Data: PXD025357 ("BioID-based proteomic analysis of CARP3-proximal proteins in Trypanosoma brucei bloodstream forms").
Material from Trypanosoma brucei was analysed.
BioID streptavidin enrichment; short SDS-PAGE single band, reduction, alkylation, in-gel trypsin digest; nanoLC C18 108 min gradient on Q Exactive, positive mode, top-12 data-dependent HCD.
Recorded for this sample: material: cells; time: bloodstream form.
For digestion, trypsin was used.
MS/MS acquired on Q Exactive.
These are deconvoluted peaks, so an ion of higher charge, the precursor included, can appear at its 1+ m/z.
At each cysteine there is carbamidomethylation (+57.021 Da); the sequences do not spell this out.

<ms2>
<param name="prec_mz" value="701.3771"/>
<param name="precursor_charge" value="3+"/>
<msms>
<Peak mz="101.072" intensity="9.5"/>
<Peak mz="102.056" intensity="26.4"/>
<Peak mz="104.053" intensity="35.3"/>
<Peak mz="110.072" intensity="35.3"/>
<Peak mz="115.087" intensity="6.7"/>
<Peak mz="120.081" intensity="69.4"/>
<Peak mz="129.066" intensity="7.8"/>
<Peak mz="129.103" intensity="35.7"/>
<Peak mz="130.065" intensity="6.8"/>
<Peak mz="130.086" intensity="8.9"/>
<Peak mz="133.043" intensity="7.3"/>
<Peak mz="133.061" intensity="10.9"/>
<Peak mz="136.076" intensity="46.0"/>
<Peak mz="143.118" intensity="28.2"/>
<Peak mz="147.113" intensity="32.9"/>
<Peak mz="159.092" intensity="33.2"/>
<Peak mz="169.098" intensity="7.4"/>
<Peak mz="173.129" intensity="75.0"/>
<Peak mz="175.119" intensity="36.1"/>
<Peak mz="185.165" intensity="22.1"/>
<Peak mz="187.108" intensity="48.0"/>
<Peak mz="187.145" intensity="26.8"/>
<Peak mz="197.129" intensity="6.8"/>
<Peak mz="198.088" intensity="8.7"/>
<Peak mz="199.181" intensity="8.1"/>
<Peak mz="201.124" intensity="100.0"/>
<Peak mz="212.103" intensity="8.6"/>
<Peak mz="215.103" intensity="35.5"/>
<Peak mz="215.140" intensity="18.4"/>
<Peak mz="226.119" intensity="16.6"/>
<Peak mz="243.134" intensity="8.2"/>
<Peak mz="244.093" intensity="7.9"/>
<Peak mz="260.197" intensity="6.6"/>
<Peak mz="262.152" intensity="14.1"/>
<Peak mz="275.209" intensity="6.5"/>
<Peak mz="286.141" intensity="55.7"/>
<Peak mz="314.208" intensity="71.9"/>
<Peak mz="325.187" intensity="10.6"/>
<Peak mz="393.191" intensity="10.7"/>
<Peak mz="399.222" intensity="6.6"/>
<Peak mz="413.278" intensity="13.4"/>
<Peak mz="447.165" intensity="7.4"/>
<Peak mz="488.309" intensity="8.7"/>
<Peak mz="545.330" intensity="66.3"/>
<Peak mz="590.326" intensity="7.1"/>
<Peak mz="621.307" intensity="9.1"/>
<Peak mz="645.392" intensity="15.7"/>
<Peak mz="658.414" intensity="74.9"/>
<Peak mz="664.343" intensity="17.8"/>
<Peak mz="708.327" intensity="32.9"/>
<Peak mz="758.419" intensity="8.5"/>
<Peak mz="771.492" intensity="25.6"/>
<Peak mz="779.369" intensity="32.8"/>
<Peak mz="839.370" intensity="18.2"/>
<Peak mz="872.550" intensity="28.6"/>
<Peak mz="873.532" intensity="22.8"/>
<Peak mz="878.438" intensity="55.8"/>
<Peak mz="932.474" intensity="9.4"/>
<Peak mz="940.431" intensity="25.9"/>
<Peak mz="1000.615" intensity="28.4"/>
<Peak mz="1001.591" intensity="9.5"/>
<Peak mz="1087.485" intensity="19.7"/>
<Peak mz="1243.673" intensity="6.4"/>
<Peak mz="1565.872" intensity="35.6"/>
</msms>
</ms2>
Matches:
  SLIVSGCAAGDAGATLIGDLLK (secure)
PTMs: only the fixed ones
Elemental formula: C90H156N24O31S
Error: +0.3 ppm
Bond coverage: 12 of 21
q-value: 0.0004
Protein match: Paraflagellar rod component (Tb10.6k15.0810, Q38A18)
Protein positions: 174-195
Organism: Trypanosoma brucei
Precursor neutral mass: 2101.109 Da
Order taken from the database: S1-L2, S5-A12, G13-A14
Peaks accounted for:
- b2, 201.124
- a2, 173.129
- y6, 658.414
- b3, 314.208
- y5, 545.330
- int. IGD, 286.141
- y1-H2O, 129.103
- y1, 147.113
- y8, 872.550
- y10, 1000.615
- y3²⁺, 187.145
- y7, 771.492
- b4, 413.278
- y1-NH3, 130.086
- y4, 488.309
- int. AGD, 244.093
- Imm-C(cam), 133.043
- int. LIGD, 399.222
- y2, 260.197